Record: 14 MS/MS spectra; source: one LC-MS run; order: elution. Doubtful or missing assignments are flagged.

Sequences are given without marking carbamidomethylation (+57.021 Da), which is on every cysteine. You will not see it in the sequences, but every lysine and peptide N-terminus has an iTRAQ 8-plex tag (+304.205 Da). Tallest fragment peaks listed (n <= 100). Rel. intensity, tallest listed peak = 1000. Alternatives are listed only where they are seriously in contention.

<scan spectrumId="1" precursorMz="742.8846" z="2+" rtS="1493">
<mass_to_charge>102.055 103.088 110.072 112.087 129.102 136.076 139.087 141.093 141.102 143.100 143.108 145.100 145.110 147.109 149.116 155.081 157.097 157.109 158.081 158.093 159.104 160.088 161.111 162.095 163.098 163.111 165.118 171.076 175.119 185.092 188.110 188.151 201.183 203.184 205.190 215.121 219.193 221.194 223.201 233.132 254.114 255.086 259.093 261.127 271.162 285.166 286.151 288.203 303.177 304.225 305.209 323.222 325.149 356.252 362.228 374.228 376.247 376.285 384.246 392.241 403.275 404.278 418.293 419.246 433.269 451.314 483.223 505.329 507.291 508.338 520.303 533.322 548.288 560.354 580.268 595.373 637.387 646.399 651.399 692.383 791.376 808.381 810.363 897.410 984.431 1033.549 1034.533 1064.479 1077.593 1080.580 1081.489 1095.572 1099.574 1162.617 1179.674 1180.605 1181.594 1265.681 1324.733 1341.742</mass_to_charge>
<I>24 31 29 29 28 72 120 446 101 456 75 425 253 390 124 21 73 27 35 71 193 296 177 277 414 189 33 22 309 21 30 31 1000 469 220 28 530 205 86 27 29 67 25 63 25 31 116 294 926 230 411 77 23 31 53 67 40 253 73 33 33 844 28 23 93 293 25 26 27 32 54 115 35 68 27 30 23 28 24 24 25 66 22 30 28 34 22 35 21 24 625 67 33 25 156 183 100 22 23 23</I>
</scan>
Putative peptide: VPSSASAYDQR - 99%
Assigned peaks: {"y2": 303.177, "b1": 404.278, "y10": 1081.489, "y1": 175.119, "a1": 376.285, "y2-NH3": 286.151, "imm. Y": 136.076, "y1-NH3": 158.093, "y10-NH3": 1064.479, "y2-H2O": 285.166, "y8": 897.410, "imm. R-NH3": 112.087, "y9": 984.431, "y1-H2O": 157.109, "y7": 810.363}

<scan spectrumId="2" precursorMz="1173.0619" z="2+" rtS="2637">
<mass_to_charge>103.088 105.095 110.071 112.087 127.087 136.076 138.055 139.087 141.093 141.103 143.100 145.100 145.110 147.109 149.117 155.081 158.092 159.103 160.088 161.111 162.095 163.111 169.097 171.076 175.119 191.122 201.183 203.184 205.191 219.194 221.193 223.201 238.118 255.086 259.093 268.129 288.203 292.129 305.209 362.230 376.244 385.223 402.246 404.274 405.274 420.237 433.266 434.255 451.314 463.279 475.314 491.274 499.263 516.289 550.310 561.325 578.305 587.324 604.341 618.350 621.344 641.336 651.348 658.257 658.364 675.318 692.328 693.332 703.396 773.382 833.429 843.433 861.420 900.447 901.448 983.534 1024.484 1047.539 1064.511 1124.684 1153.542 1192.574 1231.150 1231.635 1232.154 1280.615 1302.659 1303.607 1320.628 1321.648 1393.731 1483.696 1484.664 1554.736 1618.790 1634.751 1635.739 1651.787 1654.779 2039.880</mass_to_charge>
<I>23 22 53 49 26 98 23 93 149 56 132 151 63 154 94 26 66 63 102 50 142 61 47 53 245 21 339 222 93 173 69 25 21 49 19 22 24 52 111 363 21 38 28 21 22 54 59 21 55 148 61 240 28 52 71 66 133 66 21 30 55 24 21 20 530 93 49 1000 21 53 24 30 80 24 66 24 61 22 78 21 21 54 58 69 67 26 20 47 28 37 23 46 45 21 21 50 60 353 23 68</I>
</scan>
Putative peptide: GESDPAYQQYQDAANNLR via the M+1 peak - 99%
Assigned peaks: {"b4": 693.332, "y6": 658.364, "b1": 362.230, "y14": 1651.787, "y1": 175.119, "b2": 491.274, "a2": 463.279, "b3": 578.305, "imm. Y": 136.076, "b4-H2O": 675.318, "b6": 861.420, "y9": 1064.511, "a3": 550.310, "b16-NH3": 2039.880, "y8": 901.448, "y1-NH3": 158.092, "y5": 587.324, "b7": 1024.484, "int. PA-CO": 141.103, "y10": 1192.574, "y7": 773.382, "y4": 516.289, "int. YQ": 292.129, "y14-NH3": 1634.751, "imm. R-NH3": 112.087, "y11-NH3": 1303.607, "int. PA": 169.097, "y12": 1483.696, "y3-NH3": 385.223, "y11": 1320.628, "y4-NH3": 499.263, "y3": 402.246, "b9": 1280.615, "y6-NH3": 641.336, "y2": 288.203, "a6": 833.429, "y13": 1554.736}

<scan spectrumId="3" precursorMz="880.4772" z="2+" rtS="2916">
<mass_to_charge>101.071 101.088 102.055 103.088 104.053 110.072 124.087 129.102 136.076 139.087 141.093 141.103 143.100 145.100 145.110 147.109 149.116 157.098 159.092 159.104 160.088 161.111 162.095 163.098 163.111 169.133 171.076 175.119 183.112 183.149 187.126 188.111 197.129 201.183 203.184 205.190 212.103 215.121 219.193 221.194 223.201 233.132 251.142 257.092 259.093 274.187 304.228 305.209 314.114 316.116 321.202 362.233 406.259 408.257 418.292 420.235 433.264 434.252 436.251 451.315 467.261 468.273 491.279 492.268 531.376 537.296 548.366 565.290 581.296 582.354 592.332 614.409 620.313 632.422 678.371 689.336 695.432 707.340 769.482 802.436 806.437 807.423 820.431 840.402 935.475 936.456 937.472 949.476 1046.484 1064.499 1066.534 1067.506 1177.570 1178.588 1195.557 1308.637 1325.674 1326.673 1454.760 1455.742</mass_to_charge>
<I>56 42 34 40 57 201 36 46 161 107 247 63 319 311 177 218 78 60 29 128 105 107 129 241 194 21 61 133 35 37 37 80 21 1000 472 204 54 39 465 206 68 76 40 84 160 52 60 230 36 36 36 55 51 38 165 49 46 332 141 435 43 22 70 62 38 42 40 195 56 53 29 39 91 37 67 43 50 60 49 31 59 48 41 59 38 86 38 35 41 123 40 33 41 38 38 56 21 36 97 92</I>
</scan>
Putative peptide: EGESLEDLMK via the M+1 peak - 99%
Assigned peaks: {"y1": 451.315, "b1": 434.252, "cleaved tag": 305.209, "b7": 1064.499, "b3": 620.313, "b2": 491.279, "b4": 707.340, "imm. M": 104.053, "b9": 1308.637, "y2": 582.354, "a1": 406.259, "y3": 695.432, "b4-H2O": 689.336, "b8": 1177.570, "b5": 820.431, "b7-H2O": 1046.484, "y9 13C": 1326.673, "b6": 949.476, "imm. E": 102.055, "b5-H2O": 802.436, "a3": 592.332, "y9": 1325.674}

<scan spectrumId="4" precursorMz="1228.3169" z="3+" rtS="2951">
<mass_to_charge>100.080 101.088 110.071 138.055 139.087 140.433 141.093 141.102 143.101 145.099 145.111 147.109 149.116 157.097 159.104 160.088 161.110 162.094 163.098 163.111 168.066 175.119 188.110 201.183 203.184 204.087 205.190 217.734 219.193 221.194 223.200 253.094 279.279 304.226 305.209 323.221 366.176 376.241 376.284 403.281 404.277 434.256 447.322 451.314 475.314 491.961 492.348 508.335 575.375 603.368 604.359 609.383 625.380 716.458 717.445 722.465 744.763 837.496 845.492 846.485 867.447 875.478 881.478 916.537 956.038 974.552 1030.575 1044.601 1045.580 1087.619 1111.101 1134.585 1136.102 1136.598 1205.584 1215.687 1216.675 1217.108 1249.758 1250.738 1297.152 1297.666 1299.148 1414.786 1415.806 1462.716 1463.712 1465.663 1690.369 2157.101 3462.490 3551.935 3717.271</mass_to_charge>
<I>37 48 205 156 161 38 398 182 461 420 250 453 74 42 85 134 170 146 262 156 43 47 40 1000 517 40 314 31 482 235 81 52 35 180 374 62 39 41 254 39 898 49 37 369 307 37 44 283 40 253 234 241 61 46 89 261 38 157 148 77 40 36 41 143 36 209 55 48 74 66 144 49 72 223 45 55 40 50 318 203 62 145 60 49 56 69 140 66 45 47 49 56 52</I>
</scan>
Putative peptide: VAQLEAQ[Deamidated]CQEPCKDTVQIHDITGK via the M+1 peak - 70%; VAQLEAQCQEPCKDTVQIHDITGK via the M+2 peak - 10%; VAQLEAQCQ[Deamidated]EPCKDTVQIHDITGK via the M+1 peak - 5%
The extra dalton could be deamidation or an isotope peak.
Assigned peaks (top candidate): {"b1": 404.277, "cleaved tag": 305.209, "y1": 451.314, "b2": 475.314, "y2": 508.335, "y4": 722.465, "a1": 376.284, "b3": 603.368, "y3": 609.383, "y6": 974.552, "imm. H": 110.071, "y5": 837.496, "b5": 845.492, "b6": 916.537, "b10 13C": 1463.712, "b7": 1045.580, "b10": 1462.716, "y7": 1087.619, "y10": 1415.806, "y8": 1215.687, "b4": 716.458, "a3": 575.375, "int. IHD": 366.176, "a2": 447.322}

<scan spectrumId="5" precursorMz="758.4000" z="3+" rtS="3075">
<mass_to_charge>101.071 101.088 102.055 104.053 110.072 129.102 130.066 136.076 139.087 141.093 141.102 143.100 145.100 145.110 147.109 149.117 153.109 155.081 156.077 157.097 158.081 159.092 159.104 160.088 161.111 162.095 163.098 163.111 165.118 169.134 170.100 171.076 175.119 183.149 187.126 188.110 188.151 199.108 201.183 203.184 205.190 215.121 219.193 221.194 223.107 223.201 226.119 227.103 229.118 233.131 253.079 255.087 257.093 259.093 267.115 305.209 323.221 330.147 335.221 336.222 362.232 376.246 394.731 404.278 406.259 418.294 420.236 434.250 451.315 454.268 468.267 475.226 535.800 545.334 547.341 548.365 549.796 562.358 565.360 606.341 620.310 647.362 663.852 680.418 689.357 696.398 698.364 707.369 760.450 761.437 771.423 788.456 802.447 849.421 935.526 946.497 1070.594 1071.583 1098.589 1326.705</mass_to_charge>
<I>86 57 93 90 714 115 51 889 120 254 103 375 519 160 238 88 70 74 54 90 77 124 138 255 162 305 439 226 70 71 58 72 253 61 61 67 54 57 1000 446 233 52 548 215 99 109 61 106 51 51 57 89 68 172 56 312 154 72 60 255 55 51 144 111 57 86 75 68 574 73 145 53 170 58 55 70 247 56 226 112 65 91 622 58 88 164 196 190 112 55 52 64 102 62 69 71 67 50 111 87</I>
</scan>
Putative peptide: TRPEFYLN[Deamidated]SYMNK via the M+1 peak - 90%
Assigned peaks: {"imm. Y": 136.076, "b8++": 663.852, "y1": 451.315, "b6++": 549.796, "y2": 565.360, "b9-H2O++": 698.364, "b9++": 707.369, "y3": 696.398, "b5++": 468.267, "b4++": 394.731, "b7++": 606.341, "b6": 1098.589, "imm. E": 102.055, "imm. M": 104.053, "b8": 1326.705, "y5": 946.497, "b5": 935.526, "a6": 1070.594, "b4": 788.456, "b2-NH3": 545.334, "b1": 406.259, "b2": 562.358, "b4-NH3": 771.423}

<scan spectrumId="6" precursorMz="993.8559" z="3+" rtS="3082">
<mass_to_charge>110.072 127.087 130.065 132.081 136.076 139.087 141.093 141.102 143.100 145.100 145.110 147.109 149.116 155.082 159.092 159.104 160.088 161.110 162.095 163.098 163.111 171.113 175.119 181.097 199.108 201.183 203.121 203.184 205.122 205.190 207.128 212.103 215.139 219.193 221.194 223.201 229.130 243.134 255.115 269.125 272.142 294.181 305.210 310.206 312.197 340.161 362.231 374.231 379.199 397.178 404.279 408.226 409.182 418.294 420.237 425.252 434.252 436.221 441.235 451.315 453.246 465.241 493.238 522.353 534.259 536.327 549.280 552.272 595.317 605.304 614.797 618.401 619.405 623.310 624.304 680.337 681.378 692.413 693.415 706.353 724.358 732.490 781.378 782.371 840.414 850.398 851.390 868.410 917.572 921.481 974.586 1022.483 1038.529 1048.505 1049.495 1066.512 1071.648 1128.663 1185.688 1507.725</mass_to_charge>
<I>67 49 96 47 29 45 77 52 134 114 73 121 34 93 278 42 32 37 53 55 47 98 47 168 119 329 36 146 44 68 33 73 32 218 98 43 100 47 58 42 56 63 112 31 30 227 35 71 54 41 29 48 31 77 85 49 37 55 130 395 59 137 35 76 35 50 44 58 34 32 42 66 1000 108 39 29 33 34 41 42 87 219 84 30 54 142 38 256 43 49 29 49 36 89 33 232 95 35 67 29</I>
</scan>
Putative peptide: CSATGSPTPTLEWTGGPGGQLPAK via the M+1 peak - 99%
Assigned peaks: {"y3": 619.405, "y1": 451.315, "imm. W": 159.092, "b6": 868.410, "b8": 1066.512, "int. PGGQ": 340.161, "y4": 732.490, "int. PT-H2O": 181.097, "b6-H2O": 850.398, "b1": 465.241, "int. PTLE": 441.235, "int. PT": 199.108, "cleaved tag": 305.210, "b3": 623.310, "int. PT-CO": 171.113, "y8": 1071.648, "int. GP": 155.082, "b8-H2O": 1048.505, "b4": 724.358, "b5": 781.378, "y2": 522.353, "int. GGP": 212.103, "y10": 1185.688, "int. PGGQL": 453.246, "b2": 552.272, "a6": 840.414, "y8++": 536.327, "int. GP-CO": 127.087, "int. LE": 243.134, "y6": 917.572, "b4-H2O": 706.353, "int. GGPG": 269.125, "y9": 1128.663, "b2-H2O": 534.259, "a3": 595.317, "int. TL": 215.139, "b3-H2O": 605.304, "y3++": 310.206, "y7": 974.586}

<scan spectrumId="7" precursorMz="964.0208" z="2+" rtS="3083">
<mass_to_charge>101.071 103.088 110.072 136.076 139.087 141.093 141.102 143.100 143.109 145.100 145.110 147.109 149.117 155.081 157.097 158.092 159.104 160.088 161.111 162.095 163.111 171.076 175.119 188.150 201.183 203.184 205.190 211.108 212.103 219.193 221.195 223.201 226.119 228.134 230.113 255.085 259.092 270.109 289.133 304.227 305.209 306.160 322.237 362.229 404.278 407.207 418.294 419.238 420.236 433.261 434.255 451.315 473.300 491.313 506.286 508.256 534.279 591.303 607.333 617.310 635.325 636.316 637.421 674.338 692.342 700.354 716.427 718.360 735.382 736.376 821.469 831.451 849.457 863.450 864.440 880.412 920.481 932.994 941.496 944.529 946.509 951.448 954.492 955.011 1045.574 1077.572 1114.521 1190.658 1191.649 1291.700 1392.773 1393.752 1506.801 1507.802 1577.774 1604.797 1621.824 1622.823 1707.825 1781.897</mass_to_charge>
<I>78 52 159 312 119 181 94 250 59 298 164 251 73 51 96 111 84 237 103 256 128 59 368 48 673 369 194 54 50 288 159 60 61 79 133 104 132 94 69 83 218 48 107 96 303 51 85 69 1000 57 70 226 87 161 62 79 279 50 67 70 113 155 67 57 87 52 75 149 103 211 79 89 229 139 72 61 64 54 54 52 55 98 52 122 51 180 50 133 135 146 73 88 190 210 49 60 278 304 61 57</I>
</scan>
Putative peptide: DNTTLLTQVQTTMR via the M+1 peak - 99%
Assigned peaks: {"b1": 420.236, "y1": 175.119, "b2": 534.279, "b5": 849.457, "b4": 736.376, "y13 13C": 1507.802, "y13": 1506.801, "y9": 1077.572, "y5": 636.316, "b4-H2O": 718.360, "y11": 1291.700, "y7": 863.450, "b8": 1191.649, "y10": 1190.658, "precursor-NH3++": 955.011, "b3": 635.325, "y1-NH3": 158.092, "y6": 735.382, "b5-H2O": 831.451, "y4": 508.256, "a5": 821.469, "imm. Q": 101.071, "y12": 1392.773, "b3-H2O": 617.310, "y2-NH3": 289.133, "a3": 607.333, "a2": 506.286, "b6-H2O": 944.529, "b7-H2O": 1045.574, "y3": 407.207, "y2": 306.160}

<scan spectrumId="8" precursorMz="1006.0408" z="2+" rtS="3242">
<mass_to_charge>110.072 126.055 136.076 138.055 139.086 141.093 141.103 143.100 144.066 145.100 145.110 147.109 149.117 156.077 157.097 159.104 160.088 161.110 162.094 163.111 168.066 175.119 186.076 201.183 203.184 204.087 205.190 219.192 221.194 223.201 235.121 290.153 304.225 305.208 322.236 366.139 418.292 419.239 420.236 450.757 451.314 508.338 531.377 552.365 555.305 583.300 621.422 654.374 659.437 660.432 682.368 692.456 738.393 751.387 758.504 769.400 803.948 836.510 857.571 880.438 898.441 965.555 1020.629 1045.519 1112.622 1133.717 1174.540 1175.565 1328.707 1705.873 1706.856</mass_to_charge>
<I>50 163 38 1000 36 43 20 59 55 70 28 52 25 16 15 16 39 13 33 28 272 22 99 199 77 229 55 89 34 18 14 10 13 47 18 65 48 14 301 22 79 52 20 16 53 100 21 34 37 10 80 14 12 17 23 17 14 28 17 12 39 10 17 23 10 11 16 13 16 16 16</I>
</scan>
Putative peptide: DYVSQ[Deamidated]FEGSALGK via the M+1 peak - 90%
Assigned peaks: {"b1": 420.236, "b2": 583.300, "b3": 682.368, "y1": 451.314, "a2": 555.305, "y2": 508.338, "cleaved tag": 305.208, "b5": 898.441, "imm. Y": 136.076, "a3": 654.374, "y6": 836.510, "b6": 1045.519, "y3": 621.422, "b4-H2O": 751.387, "b4": 769.400, "b7": 1174.540, "y10": 1328.707, "y4": 692.456, "b5-H2O": 880.438, "y7": 965.555, "y8": 1112.622}

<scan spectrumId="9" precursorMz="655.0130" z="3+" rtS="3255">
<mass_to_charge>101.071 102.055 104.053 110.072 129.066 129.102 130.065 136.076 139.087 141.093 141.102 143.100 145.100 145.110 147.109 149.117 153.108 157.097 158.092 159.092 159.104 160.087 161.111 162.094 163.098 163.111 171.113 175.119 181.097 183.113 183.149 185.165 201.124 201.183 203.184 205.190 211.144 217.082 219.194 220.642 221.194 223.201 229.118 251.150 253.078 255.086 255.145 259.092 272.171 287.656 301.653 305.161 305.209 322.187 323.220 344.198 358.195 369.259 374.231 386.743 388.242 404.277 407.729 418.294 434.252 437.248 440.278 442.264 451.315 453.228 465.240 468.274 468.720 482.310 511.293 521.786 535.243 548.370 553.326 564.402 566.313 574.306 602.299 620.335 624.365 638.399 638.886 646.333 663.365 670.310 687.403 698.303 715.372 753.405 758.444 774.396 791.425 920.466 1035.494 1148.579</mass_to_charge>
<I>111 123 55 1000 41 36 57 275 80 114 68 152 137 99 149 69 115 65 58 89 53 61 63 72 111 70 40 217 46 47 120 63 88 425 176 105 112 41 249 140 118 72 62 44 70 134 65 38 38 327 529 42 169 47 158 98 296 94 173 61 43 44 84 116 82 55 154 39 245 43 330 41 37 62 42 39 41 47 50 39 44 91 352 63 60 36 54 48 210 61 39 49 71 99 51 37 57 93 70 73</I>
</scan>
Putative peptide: CHLVIDEQPLMFR via the M+1 peak - 99%
Assigned peaks: {"imm. H": 110.072, "b2++": 301.653, "b2": 602.299, "b1": 465.240, "b3++": 358.195, "y1": 175.119, "y5": 663.365, "imm. E": 102.055, "imm. Q": 101.071, "y7": 920.466, "a2": 574.306, "b4++": 407.729, "y9": 1148.579, "y8": 1035.494, "y1-NH3": 158.092, "y6": 791.425, "imm. M": 104.053, "a1": 437.248, "y5-NH3": 646.333, "y2": 322.187, "y4": 566.313, "y3": 453.228, "y2-NH3": 305.161, "b6++": 521.786, "y6-NH3": 774.396}

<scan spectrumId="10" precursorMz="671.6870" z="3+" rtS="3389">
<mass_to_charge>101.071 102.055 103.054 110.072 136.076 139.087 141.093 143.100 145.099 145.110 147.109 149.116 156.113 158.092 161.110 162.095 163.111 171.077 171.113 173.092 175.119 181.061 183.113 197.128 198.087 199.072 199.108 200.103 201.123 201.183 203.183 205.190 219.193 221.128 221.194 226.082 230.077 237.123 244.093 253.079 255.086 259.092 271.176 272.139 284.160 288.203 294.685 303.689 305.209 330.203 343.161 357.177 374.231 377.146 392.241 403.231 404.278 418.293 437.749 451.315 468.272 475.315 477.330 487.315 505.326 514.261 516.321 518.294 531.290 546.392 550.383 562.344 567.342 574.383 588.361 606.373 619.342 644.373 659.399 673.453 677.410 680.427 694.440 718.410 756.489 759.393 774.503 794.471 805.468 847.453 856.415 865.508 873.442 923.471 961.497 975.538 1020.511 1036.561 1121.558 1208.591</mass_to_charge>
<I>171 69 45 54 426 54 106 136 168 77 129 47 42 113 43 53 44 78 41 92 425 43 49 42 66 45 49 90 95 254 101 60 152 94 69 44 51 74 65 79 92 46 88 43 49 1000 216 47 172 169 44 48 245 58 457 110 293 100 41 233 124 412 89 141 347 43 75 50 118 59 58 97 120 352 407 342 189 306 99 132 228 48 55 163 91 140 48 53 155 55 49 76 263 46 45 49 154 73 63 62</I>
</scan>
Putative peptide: SITAQSTFNDLQDLR - 99%
Assigned peaks: {"y2": 288.203, "b1": 392.241, "y1": 175.119, "b3-H2O": 588.361, "b2": 505.326, "b3": 606.373, "y5": 644.373, "y7": 873.442, "b4": 677.410, "imm. Q": 101.071, "b5": 805.468, "y8": 1020.511, "b2-H2O": 487.315, "y6": 759.393, "y4": 531.290, "y1-NH3": 158.092, "y3": 403.231, "b4-H2O": 659.399, "int. TA": 173.092, "int. AQ": 200.103, "a2": 477.330, "y2-NH3": 271.176, "int. QD": 244.093, "y9": 1121.558, "y10": 1208.591, "int. FND": 377.146, "int. ND": 230.077, "y7-NH3": 856.415, "b7-H2O": 975.538, "int. DLQ": 357.177, "int. NDL": 343.161, "y4-NH3": 514.261}

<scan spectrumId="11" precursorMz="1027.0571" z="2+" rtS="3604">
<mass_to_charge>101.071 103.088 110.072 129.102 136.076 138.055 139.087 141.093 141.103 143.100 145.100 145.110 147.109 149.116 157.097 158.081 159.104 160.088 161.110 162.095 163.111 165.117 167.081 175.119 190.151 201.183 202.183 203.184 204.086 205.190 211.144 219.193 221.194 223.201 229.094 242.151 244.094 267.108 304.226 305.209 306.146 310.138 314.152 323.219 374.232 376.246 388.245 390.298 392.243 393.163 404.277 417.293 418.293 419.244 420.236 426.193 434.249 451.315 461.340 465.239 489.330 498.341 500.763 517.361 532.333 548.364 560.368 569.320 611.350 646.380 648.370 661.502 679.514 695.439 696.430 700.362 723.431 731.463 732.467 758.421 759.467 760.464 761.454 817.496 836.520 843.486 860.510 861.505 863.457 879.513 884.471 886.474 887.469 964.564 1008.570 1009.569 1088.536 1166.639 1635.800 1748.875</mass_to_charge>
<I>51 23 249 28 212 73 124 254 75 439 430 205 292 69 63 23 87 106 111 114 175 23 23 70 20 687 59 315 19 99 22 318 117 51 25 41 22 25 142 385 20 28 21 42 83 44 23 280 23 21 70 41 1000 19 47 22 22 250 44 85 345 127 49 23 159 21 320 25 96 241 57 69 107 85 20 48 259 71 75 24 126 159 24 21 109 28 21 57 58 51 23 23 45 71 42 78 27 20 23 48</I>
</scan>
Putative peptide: IAAYLQSDQFCK via the M+1 peak - 99%
Assigned peaks: {"b1": 418.293, "b2": 489.330, "b3": 560.368, "a1": 390.298, "b4": 723.431, "y1": 451.315, "imm. Y": 136.076, "b5": 836.520, "y2": 611.350, "a4": 695.439, "b6": 964.564, "imm. Q": 101.071, "a2": 461.340, "y6": 1088.536, "y3": 758.421, "y4": 886.474, "int. AAY": 306.146, "b8": 1166.639}

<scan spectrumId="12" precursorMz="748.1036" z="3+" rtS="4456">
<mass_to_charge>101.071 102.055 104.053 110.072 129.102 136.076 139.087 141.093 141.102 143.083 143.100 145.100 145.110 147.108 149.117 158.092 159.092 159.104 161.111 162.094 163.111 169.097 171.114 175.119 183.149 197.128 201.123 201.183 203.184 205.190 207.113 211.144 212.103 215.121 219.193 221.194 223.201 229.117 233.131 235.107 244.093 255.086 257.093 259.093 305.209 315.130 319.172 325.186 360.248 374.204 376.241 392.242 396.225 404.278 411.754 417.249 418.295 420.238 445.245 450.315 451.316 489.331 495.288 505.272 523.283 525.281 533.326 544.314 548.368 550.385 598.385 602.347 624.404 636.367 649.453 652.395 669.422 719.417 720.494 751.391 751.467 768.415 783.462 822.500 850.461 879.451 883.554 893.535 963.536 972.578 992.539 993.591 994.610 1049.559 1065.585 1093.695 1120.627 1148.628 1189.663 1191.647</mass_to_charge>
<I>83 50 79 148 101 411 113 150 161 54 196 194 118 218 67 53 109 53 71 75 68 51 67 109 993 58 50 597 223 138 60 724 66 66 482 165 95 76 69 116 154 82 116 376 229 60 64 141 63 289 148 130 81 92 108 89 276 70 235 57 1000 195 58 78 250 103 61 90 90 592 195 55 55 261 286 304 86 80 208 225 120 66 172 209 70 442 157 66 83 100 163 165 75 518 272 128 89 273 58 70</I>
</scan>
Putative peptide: SMLDQLGVPLYAVVK via the M+1 peak - 99%
Assigned peaks: {"y1": 451.316, "y2": 550.385, "b7": 1049.559, "b5": 879.451, "imm. Y": 136.076, "int. PLY": 374.204, "y3": 649.453, "b8": 1148.628, "b3": 636.367, "b2": 523.283, "int. PLYA": 445.245, "cleaved tag": 305.209, "b4": 751.391, "y4": 720.494, "b6": 992.539, "y5": 883.554, "b1": 392.242, "y7": 1093.695, "int. PLYAV": 544.314, "a8": 1120.627, "imm. Q": 101.071, "imm. M": 104.053, "b2-H2O": 505.272, "a2": 495.288}

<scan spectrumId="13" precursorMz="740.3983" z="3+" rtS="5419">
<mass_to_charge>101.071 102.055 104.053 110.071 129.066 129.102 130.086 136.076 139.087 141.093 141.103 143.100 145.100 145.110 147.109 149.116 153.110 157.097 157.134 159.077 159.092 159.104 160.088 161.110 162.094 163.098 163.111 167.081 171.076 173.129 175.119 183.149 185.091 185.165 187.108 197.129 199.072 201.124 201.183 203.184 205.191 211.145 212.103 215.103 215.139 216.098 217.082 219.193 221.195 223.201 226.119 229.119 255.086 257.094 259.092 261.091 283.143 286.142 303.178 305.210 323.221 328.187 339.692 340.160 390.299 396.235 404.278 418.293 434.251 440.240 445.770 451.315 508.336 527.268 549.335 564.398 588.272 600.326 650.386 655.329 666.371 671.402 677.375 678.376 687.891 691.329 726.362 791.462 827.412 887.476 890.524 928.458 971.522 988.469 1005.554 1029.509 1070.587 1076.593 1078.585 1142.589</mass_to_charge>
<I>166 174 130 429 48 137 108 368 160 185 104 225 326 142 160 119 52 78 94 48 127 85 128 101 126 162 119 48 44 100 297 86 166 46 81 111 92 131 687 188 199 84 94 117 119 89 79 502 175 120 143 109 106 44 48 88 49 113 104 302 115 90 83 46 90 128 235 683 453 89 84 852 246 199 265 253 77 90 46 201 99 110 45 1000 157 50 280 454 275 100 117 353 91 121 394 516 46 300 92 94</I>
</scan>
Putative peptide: IMEIVDAITTTAQSHQR via the M+1 peak - 99%
Assigned peaks: {"b3": 678.376, "b1": 418.293, "y9": 1029.509, "b4": 791.462, "imm. H": 110.071, "b6": 1005.554, "y8": 928.458, "cleaved tag": 305.210, "b7": 1076.593, "y1": 175.119, "y6": 726.362, "y7": 827.412, "b2": 549.335, "y5": 655.329, "y4": 527.268, "imm. E": 102.055, "imm. Q": 101.071, "imm. M": 104.053, "b5": 890.524, "y2": 303.178, "y10": 1142.589, "int. IVD": 328.187, "a1": 390.299, "y3": 440.240, "a3": 650.386}

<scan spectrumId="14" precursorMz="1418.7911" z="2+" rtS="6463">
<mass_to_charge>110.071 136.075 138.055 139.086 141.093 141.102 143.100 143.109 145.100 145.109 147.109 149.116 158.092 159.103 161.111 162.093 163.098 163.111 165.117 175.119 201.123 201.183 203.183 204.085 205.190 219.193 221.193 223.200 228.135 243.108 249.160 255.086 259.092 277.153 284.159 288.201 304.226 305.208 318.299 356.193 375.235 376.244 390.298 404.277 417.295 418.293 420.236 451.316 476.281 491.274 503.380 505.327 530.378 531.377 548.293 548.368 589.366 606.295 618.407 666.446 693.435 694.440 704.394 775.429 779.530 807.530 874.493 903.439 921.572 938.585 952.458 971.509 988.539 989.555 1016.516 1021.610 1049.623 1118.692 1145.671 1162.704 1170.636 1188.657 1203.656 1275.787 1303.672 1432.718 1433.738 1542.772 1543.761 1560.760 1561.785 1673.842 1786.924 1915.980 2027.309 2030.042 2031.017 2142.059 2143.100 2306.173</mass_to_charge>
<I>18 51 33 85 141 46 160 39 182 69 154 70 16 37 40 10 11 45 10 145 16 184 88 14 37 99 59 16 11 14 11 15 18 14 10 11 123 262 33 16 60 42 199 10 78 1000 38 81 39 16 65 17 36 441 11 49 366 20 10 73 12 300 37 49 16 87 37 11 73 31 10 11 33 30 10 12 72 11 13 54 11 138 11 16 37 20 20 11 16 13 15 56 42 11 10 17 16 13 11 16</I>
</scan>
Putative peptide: IIYLNQLLQEDSLNVADLTSLR via the M+1 peak - 98%
Assigned peaks: {"b1": 418.293, "b2": 531.377, "y5": 589.366, "b3": 694.440, "cleaved tag": 305.208, "a1": 390.298, "y1": 175.119, "y11": 1188.657, "b4": 807.530, "a3": 666.446, "b5": 921.572, "b6": 1049.623, "a2": 503.380, "y3": 375.235, "y15": 1673.842, "b7": 1162.704, "imm. Y": 136.075, "y7": 775.429, "y16": 1786.924, "y4": 476.281, "y6": 704.394, "y12": 1303.672, "y8": 874.493, "y9": 988.539, "y13": 1432.718, "y1-NH3": 158.092, "int. LNQ": 356.193, "int. SL": 201.123, "b8": 1275.787, "a4": 779.530, "y14-NH3": 1543.761, "int. IY": 277.153, "int. NQ": 243.108, "y14": 1560.760, "b7-NH3": 1145.671, "y2": 288.201, "int. LN": 228.135, "y14-H2O": 1542.772, "int. IY-CO": 249.160, "y9-NH3": 971.509, "y11-H2O": 1170.636}

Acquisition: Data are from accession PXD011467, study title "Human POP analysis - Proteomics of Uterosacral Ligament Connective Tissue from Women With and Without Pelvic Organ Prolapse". Origin (species): Homo sapiens. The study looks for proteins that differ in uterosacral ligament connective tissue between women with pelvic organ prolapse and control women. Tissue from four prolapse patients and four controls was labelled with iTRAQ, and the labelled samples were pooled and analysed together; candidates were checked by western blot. Tissue ground in liquid nitrogen, extracted in SDS/DTT/Tris buffer at 95 °C with sonication, tryptic digestion, iTRAQ labelling, LC-MS/MS on a Q Exactive. Conditions of this sample: material: uterosacral ligament connective tissue. Digestion was done with trypsin. Mass spectrometer: Q Exactive.